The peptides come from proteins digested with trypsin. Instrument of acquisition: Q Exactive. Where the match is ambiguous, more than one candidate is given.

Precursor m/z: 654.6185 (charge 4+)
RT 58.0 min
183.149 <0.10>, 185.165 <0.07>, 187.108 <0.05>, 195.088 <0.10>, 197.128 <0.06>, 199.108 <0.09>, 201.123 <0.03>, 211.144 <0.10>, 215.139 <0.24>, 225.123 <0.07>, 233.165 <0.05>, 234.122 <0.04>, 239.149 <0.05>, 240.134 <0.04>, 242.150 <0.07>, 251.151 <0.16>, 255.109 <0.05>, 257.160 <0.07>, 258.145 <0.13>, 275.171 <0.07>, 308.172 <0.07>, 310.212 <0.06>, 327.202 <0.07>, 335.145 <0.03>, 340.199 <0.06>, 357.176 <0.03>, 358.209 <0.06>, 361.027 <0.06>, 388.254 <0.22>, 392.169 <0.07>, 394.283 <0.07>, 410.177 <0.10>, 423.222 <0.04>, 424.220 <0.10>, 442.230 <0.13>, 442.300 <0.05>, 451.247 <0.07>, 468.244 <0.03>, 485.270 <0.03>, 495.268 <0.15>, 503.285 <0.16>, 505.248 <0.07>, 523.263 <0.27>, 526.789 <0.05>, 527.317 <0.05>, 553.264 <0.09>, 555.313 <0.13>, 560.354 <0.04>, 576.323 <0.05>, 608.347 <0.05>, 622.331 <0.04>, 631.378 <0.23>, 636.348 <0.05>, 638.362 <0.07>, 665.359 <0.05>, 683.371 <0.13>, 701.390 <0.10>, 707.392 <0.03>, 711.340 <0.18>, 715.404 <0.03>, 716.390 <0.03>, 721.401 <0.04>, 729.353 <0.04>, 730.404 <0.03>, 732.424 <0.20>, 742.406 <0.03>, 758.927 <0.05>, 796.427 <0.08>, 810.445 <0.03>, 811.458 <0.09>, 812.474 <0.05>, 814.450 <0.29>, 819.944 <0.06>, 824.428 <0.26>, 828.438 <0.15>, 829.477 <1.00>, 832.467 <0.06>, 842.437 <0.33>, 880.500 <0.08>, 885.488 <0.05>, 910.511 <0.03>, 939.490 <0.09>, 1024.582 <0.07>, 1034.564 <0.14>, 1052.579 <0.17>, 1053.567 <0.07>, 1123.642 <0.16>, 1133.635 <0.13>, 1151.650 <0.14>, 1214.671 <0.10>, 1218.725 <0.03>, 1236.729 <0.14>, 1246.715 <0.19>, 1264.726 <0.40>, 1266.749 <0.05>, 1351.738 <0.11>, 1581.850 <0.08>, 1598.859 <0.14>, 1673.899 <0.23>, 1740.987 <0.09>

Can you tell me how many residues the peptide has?
25 residues.

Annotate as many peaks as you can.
{"y2": 275.171, "y3": 388.254, "y4": 503.285, "y5": 631.378, "y6": 732.424, "y7": 829.477, "y12": 1214.671, "y13": 1351.738, "y13^3": 451.247, "b7": 729.353, "b8": 842.437, "b9": 939.490, "b10": 1052.579, "b10^2": 526.789, "b11": 1151.650, "b11^2": 576.323, "b12": 1264.726, "b13^2": 701.390, "b17": 1673.899, "y2-H2O": 257.160, "y2-NH3": 258.145, "y4-H2O": 485.270, "y6-NH3": 715.404, "y7-H2O": 811.458, "b2-H2O": 225.123, "b5-H2O": 553.264, "b7-H2O": 711.340, "b8-H2O": 824.428, "b10-H2O": 1034.564, "b11-H2O": 1133.635, "b12-H2O": 1246.715, "b14-NH3^2": 721.401, "b16-H2O": 1598.859, "b17-H2O^2": 828.438, "b18-NH3^2": 885.488, "a2": 215.139, "a10": 1024.582, "a11": 1123.642, "a12": 1236.729, "internal-LP-CO": 183.149, "internal-HG": 195.088, "internal-PT": 199.108, "internal-LP": 211.144, "internal-IQ": 242.150, "internal-LH": 251.151, "internal-LHG": 308.172, "internal-PLV": 310.212, "internal-PTK": 327.202, "internal-DIQ": 357.176, "internal-PTKD": 442.230, "internal-PTKDI": 555.313, "internal-PLVLH": 560.354, "internal-PTKDIQ": 683.371}

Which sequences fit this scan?
1) EIGDRTGLPLVLHGGTGIPTKDIQK (prob. 99%)